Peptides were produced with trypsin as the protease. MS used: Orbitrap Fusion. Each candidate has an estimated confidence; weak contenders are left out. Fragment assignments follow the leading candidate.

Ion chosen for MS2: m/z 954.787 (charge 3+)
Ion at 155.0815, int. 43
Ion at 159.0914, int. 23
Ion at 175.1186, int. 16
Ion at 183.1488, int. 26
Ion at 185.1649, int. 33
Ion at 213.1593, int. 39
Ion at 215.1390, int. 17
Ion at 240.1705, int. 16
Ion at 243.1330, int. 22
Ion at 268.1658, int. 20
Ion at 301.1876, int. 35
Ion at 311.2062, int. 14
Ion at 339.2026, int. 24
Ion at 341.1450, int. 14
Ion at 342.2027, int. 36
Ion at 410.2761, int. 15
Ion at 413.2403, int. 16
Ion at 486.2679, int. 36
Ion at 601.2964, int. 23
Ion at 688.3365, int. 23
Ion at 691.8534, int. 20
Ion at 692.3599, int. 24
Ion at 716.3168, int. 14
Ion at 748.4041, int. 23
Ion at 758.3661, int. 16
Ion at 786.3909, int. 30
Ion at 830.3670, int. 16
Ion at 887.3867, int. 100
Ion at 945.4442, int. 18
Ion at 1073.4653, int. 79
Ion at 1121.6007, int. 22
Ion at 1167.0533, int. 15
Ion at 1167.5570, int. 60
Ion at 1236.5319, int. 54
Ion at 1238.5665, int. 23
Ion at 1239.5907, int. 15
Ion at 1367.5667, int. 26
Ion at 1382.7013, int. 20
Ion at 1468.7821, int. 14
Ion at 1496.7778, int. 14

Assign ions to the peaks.
y3 +GPK	301.1876
y5 +GQ	486.2679
y6 +D	601.2964
y7 +D	716.3168
y8 +N	830.3670
y9 +G	887.3867
y10 +W	1073.4653
y11 +Y	1236.5319
y12 +M	1367.5667
b2 +GP	155.0815
b3 +I	268.1658
b4 +A	339.2026
b11	1121.6007
b13 +FN	1382.7013
b13++	691.8534
b14++ +L	748.4041
a3	240.1705
a4	311.2062
imm(W)	159.0914
b13++ isotope	692.3599

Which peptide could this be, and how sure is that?
GPIAVSDRPIDFNLMYWGNDDGQGPK
Estimated probability: 99%